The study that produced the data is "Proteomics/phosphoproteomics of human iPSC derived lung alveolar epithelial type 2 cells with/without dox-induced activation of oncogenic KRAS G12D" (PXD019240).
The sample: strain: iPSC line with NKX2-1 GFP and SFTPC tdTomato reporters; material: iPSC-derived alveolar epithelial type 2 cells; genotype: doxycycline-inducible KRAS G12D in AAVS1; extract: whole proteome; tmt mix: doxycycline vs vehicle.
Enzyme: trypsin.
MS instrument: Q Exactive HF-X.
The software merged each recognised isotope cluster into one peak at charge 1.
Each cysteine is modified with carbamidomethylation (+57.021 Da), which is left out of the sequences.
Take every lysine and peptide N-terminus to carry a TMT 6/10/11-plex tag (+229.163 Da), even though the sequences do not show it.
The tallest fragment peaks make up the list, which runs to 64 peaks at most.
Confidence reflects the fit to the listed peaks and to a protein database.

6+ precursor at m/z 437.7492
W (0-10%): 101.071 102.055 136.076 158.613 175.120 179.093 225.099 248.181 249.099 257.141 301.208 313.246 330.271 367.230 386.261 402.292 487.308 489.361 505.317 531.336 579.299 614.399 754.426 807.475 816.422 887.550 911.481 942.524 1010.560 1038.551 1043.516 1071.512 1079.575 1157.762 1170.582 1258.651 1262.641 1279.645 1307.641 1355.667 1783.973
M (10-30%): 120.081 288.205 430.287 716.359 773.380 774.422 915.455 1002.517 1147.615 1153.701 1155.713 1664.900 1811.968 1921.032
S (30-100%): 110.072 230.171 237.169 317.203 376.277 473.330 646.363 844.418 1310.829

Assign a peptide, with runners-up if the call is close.
SLTDQHCVHKFHSLPK [99%]

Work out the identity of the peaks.
101.07 Q immonium, 110.07 H immonium, 120.08 F immonium, 225.10 internal HS, 230.17 cleaved tag, 237.17 y2^2+, 317.20 b1, 376.28 y1, 402.29 a2, 430.29 b2, 473.33 y2, 531.34 b3, 646.36 b4, 754.43 internal CVHK, 774.42 b5, 911.48 b6, 1043.52 a7, 1071.51 b7, 1170.58 b8, 1279.65 a9, 1307.64 b9, 1664.90 b10, 1783.97 a11, 1811.97 b11

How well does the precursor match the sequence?
The error is 0.0 ppm, given a calculated m/z of 437.7492.